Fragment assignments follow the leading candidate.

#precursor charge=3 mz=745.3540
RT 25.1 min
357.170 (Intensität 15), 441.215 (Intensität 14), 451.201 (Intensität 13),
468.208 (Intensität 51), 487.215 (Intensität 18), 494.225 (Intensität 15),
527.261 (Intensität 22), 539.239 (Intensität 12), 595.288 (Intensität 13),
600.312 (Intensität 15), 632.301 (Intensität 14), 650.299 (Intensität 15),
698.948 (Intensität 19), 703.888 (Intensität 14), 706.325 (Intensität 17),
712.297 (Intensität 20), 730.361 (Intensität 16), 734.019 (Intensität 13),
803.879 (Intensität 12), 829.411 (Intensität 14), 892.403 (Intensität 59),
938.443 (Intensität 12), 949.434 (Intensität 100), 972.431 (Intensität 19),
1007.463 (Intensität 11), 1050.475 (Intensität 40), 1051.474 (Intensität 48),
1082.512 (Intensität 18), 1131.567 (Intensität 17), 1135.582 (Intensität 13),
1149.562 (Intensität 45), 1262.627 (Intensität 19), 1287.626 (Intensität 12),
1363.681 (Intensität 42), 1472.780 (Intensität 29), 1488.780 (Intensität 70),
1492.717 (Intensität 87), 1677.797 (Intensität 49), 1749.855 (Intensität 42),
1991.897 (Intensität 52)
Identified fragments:
y(8) 949.434
y(13) 1492.717
y(7) 892.403
y(18) 1991.897
b(4)-18 468.208
y(15) 1677.797
y(9) M+1 1051.474
y(10) 1149.562
y(12) 1363.681
y(9) 1050.475
b(9) 972.431
y(11) 1262.627
y(6) 706.325
b(5)-18 539.239
First choice: ELN(+0.98)QAGQETLVTGWGYHSSR
P(correct): 70%
Also possible: ELNQ(+0.98)AGQETLVTGWGYHSSR 25%
Too few site-determining ions to place the modification firmly.
Precursor neutral mass: 2233.040 Da

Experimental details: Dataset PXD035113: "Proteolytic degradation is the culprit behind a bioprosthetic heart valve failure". Source species: Homo sapiens. Protease used: trypsin. Note that the instrument was maXis.